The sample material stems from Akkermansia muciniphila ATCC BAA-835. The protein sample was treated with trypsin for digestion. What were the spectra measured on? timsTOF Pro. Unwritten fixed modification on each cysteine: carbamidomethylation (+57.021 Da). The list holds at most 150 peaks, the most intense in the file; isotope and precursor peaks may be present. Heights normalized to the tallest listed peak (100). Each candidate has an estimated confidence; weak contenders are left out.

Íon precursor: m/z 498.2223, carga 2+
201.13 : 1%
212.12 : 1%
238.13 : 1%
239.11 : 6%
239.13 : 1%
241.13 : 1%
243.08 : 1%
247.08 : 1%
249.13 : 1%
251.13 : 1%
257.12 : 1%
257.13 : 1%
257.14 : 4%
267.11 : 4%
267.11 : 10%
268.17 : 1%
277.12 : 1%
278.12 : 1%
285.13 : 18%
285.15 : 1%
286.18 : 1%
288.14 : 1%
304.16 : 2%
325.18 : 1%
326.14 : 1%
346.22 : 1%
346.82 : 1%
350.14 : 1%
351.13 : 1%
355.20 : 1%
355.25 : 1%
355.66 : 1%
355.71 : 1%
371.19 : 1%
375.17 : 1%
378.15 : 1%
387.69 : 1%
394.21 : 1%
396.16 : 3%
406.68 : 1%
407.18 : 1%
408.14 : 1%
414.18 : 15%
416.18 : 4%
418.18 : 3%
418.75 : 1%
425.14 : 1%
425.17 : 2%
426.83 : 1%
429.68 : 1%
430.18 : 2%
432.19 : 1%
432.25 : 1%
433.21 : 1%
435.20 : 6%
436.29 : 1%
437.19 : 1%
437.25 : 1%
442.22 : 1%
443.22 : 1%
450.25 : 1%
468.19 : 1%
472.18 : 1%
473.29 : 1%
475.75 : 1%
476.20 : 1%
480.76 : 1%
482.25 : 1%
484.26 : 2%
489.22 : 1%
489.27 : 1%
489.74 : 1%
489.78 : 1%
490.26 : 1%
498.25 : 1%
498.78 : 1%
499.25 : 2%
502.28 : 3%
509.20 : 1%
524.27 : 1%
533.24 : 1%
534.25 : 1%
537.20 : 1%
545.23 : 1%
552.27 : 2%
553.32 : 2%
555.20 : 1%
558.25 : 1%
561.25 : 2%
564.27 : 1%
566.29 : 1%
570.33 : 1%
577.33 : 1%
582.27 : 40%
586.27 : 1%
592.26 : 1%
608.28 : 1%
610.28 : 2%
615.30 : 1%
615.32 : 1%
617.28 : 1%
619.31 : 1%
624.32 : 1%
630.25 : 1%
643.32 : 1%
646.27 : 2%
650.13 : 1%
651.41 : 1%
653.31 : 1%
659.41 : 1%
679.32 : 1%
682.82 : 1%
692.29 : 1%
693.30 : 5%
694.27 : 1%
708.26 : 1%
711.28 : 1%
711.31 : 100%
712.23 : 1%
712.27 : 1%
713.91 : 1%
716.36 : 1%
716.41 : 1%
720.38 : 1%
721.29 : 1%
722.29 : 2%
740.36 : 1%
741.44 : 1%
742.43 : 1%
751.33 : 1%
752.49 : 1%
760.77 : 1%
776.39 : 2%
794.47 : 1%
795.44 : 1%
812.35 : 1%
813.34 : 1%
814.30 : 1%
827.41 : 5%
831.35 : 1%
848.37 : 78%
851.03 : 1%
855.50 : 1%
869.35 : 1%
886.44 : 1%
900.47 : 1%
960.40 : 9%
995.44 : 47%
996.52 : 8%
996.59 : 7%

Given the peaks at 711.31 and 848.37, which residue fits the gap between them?
The spacing comes out at 137.06. That corresponds to histidine (H), residue mass 137.06.

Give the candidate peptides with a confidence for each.
FHEFMER
Match confidence: 99%

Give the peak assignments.
239.11 is int HE-CO, 257.14 is a2, 267.11 is int HE, 277.12 is int EF, 285.13 is b2, 304.16 is y2, 396.16 is b3-H2O, 414.18 is b3, 416.18 is y6-NH3(2+), 418.18 is y3-NH3, 435.20 is y3, 489.22 is prec-H2O(2+), 537.20 is int EFME, 561.25 is b4, 564.27 is y4-H2O, 582.27 is y4, 692.29 is b5, 693.30 is y5-H2O, 711.31 is y5, 831.35 is y6-NH3, 848.37 is y6, 995.44 is prec

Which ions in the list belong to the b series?
b2, b3, b4 and b5.

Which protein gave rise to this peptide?
UvrABC system protein B (uvrB, B2ULI9), residues 378 to 384.